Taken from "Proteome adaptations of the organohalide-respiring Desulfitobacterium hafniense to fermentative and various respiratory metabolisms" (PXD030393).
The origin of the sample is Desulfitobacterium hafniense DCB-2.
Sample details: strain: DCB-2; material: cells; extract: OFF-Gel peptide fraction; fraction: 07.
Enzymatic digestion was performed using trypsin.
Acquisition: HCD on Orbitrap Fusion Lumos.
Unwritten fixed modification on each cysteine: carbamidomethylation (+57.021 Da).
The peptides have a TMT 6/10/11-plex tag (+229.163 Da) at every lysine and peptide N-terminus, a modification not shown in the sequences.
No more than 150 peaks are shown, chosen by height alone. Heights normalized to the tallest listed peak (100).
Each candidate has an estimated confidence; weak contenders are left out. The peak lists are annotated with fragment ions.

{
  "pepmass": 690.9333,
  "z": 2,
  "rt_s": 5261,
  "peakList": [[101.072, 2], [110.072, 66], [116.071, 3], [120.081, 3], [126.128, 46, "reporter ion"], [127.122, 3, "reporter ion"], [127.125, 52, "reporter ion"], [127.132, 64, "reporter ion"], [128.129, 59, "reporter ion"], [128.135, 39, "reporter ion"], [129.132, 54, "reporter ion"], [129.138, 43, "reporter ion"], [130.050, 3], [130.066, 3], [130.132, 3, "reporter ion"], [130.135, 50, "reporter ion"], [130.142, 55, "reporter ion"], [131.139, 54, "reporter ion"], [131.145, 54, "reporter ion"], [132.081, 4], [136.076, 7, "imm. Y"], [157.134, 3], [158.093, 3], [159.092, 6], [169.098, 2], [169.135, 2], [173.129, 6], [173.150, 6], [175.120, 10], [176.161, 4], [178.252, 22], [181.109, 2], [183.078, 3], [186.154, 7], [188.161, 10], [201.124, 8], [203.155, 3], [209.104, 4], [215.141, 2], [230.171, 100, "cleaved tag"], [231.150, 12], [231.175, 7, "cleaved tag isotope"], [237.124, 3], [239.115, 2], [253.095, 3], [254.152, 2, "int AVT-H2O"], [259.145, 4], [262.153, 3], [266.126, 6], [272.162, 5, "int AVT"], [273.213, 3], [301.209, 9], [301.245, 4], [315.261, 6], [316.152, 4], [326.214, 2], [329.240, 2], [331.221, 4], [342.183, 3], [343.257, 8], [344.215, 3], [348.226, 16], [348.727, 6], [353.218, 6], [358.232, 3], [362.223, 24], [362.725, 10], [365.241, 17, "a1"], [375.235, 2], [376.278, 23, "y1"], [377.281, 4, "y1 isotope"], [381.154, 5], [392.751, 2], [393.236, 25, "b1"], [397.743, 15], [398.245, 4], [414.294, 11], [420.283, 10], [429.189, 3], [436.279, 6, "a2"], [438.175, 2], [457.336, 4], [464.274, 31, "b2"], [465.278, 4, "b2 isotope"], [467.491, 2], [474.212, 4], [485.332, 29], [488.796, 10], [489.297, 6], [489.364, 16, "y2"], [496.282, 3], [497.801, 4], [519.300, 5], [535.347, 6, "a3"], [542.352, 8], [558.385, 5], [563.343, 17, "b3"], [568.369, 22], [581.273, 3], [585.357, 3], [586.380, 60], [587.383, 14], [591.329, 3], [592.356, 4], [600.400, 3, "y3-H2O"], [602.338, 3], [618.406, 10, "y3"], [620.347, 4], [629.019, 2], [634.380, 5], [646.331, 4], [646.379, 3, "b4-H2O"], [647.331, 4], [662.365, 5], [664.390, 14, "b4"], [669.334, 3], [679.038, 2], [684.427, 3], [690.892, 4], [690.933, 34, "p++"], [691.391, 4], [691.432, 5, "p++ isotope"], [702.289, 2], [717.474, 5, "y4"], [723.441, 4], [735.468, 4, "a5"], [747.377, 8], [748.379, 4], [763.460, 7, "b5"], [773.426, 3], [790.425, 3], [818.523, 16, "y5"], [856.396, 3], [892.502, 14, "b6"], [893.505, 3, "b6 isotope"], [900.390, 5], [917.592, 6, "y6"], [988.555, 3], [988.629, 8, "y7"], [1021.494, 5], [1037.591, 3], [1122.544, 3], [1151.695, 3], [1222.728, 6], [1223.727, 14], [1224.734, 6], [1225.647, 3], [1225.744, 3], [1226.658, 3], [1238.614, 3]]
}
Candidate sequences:
  YAVTVELK (0.99)
Mods: only the fixed ones | Chemical formula: C59[13C]8H111N11[15N]2O17 | Mass error: +6.5 ppm | Intensity explained: 58% | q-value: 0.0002 | Protein match: Thioesterase superfamily protein (Dhaf_2942, B8FYP2) | Residues: 71-78 | Taxon: Desulfitobacterium hafniense | Observed mass: 1379.852 Da | Residues the ladder does not order: none